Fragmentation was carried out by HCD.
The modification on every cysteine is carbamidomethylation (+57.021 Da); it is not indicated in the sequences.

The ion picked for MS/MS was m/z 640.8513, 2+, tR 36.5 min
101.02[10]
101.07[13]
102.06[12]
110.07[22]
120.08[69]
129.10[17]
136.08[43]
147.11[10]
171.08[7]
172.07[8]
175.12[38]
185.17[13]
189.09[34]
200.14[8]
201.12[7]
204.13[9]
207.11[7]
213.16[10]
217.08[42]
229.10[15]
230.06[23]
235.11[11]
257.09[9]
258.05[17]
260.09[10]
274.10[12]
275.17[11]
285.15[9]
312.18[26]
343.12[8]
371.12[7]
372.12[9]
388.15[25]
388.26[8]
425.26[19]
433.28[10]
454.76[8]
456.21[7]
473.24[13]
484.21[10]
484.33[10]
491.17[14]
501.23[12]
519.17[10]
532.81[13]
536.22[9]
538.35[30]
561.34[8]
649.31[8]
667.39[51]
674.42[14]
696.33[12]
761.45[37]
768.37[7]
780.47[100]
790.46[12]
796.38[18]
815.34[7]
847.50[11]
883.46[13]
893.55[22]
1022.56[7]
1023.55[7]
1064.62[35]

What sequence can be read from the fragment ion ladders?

Converting the precursor at m/z 640.8513 (2+) to neutral mass gives 1279.688 Da.

y ions: C-terminus first, starting mass water plus a proton (19.018):
y1 175.12: +156.10 = R
y2 312.18: +137.06 = H
y3 425.26: +113.08 = L/I
y4 538.35: +113.09 = L/I
y5 667.39: +129.04 = E
y6 780.47: +113.08 = L/I
y7 893.55: +113.08 = L/I
y9 1064.62: +171.07 = a gap that may be G + N (this step gives no order)
Last y ion to whole peptide (MH+): 216.08 = a gap that may be D + T, or E + S (this step gives no order)

For the b series, read from the N-terminus and start from a proton (1.007):
b2 217.08: +216.07 = a gap that may be D + T, or E + S (this step gives no order)
b3 274.10: +57.02 = G
b4 388.15: +114.05 = N
b5 501.23: +113.08 = L/I

What the steps support is [216.07]GNLLELLHR; they leave the rest open. Any L could be I.

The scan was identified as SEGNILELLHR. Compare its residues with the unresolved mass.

SE accounts for the 216.07 gap (calc. 216.075).
Whole peptide: calculated 1279.688 Da, measured 1279.688.

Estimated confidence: 99%
Fragment annotation:
m/z 102.06: E immonium
m/z 110.07: H immonium
m/z 172.07: internal GN
m/z 175.12: y1
m/z 189.09: a2
m/z 217.08: b2
m/z 274.10: b3
m/z 312.18: y2
m/z 371.12: b4-NH3
m/z 388.15: b4
m/z 425.26: y3
m/z 473.24: a5
m/z 484.21: b5-NH3
m/z 501.23: b5
m/z 532.81: y9++
m/z 538.35: y4
m/z 667.39: y5
m/z 780.47: y6
m/z 893.55: y7
m/z 1064.62: y9